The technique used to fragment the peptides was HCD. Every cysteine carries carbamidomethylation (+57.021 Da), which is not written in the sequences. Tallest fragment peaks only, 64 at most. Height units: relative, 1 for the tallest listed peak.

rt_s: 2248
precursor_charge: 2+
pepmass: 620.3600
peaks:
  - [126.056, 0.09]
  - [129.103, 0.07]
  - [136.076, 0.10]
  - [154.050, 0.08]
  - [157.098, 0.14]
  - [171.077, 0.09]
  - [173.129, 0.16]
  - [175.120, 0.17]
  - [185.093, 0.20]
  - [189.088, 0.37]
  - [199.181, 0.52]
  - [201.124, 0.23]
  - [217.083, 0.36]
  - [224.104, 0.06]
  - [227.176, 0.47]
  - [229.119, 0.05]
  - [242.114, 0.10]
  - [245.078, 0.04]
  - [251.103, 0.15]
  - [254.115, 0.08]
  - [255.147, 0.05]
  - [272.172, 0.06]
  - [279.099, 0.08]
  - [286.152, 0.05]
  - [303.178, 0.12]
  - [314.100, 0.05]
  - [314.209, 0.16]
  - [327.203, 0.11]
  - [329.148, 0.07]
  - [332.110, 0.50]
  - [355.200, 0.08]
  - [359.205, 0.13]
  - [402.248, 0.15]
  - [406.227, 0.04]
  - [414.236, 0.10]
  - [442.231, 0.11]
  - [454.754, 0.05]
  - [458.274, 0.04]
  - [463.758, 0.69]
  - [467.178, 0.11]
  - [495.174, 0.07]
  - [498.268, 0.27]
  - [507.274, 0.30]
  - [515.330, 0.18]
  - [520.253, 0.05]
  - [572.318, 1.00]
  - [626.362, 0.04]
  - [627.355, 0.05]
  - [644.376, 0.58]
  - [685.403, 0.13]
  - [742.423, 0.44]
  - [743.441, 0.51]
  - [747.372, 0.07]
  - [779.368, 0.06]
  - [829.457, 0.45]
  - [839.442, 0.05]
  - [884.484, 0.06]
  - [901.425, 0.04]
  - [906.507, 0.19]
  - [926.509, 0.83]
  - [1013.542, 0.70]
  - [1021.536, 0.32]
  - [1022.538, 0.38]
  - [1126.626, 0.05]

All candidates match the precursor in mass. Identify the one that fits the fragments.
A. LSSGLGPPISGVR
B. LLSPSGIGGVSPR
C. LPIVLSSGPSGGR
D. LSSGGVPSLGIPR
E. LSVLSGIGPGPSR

B, namely LLSPSGIGGVSPR.

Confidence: 99%
Fragment ions: 129.103 internal GV-CO | 157.098 internal GV | 173.129 internal LS-CO | 175.120 y1 | 185.093 internal SP | 199.181 a2 | 201.124 internal LS | 224.104 internal PSG-H2O | 227.176 b2 | 242.114 internal PSG | 255.147 y2-NH3 | 272.172 y2 | 314.209 b3 | 327.203 internal IGGV | 329.148 internal SPSG | 355.200 internal PSGI | 359.205 y3 | 406.227 y9-H2O(2+) | 454.754 y10-H2O(2+) | 458.274 y4 | 463.758 y10(2+) | 498.268 y5-NH3 | 507.274 y11(2+) | 572.318 y6 | 685.403 y7 | 742.423 y8 | 829.457 y9 | 926.509 y10 | 1013.542 y11 | 1126.626 y12